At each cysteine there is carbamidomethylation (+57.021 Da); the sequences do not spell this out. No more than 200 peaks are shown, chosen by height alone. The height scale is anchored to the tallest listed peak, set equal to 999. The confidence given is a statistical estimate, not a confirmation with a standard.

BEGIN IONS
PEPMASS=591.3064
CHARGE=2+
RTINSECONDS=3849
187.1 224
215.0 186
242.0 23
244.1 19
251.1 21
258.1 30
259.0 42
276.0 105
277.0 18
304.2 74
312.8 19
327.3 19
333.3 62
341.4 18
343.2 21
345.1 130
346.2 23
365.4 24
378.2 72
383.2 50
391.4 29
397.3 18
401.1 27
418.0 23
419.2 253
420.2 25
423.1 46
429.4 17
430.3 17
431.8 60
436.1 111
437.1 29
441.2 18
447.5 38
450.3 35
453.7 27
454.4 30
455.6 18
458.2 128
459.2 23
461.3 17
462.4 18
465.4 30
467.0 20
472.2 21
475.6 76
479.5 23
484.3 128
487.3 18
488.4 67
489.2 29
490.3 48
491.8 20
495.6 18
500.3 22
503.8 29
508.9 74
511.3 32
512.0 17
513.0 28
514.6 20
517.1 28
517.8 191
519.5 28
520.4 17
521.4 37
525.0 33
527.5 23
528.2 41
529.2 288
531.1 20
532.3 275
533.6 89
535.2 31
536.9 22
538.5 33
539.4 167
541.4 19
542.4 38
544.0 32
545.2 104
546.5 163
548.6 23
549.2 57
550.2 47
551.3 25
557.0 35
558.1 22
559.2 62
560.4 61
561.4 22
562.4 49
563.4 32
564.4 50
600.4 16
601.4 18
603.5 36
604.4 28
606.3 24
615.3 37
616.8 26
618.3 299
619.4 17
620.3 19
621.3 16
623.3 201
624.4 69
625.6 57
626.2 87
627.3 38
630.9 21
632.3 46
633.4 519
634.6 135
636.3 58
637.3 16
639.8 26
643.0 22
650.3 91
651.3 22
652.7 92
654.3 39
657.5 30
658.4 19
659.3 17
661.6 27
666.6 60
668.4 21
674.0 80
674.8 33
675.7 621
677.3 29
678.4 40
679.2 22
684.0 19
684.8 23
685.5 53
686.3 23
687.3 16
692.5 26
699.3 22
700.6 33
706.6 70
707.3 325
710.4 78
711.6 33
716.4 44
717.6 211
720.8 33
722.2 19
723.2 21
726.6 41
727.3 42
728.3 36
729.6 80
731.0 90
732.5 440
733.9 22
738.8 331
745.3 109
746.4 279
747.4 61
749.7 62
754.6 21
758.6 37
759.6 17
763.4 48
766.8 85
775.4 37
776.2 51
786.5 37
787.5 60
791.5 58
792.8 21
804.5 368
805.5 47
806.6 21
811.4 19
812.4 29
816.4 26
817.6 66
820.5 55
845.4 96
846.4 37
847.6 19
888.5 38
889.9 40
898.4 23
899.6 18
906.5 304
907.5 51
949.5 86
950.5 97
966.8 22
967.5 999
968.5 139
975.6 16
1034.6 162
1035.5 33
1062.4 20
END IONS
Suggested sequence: TLYSVKVDQE (firm)
Chemical formula: C52H84N12O19; Matched intensity: 27%; Bonds covered: 7 of 9; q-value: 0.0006; Protein: Probable peptidyl-prolyl cis-trans isomerase C27F1.06c (SPAC27F1.06c, Q10175); Location: 6-15; Observed mass: 1180.598 Da; Residues whose order the peaks leave open: T1-L2, S4-V5
Fragment ions:
ion	m/z
a2	187.1
b2	215.0
y2	276.0
b3	378.2
y4-H2O	472.2
y8^2	484.3
y4	490.3
b9^2	517.8
y5	618.3
y5+i	619.4
b6	692.5
y7-H2O	786.5
b7	791.5
y7	804.5
y7+i	805.5
b8-H2O	888.5
b8	906.5
b8+i	907.5
y8-H2O	949.5
y8-NH3	950.5
y8	967.5
y8+i	968.5
b9	1034.6
b9+i	1035.5

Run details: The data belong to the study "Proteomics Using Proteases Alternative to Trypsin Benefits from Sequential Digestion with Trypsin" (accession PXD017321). The sample analysed here came from Schizosaccharomyces pombe OY26. Recorded for this sample: strain: oy26; material: whole cell lysate; extract: in-gel digest with GluC. The peptides come from proteins digested with Glu-C. The spectra come from LTQ Orbitrap Elite, and fragmentation was by CID. The fragment scans are low resolution (about ±0.5 m/z).